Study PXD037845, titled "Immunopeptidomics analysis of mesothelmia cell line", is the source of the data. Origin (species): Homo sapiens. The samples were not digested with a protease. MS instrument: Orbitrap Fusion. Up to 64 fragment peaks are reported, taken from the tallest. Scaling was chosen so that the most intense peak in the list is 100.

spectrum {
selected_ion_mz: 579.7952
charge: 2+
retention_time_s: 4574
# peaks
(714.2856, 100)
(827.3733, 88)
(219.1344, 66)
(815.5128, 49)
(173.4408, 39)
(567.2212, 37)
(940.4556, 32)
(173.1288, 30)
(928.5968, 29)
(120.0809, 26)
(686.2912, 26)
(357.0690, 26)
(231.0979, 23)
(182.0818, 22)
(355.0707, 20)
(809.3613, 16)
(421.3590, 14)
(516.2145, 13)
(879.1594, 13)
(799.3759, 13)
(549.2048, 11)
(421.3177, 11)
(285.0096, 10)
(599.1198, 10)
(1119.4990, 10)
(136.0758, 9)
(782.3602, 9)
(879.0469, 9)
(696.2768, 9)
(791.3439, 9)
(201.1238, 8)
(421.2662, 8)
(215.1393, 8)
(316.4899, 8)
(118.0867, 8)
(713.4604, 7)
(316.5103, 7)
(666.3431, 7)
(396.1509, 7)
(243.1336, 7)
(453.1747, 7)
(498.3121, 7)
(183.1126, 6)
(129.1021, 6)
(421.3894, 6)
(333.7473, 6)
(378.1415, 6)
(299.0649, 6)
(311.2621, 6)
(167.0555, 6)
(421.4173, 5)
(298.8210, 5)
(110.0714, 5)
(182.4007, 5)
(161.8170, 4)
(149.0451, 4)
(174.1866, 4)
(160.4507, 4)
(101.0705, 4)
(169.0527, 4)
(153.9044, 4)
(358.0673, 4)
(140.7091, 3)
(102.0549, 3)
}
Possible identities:
  EEHGNFLITV (0.99)
Modified residues: none | Theoretical neutral mass: 1157.5717 Da | Precursor mass error: +3.6 ppm | Bond coverage: 7 of 9 | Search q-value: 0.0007 | Residues the ladder does not order: E1-H3
Annotation:
  118.09 y1
  219.13 y2
  396.15 b3
  453.17 b4
  567.22 b5
  714.29 b6
  827.37 b7
  940.46 b8
  201.12 y2-H2O
  378.14 b3-H2O
  549.20 b5-H2O
  696.28 b6-H2O
  809.36 b7-H2O
  102.05 a1
  231.10 a2
  686.29 a6
  799.38 a7
  215.14 int. IT
  110.07 Imm-H
  120.08 Imm-F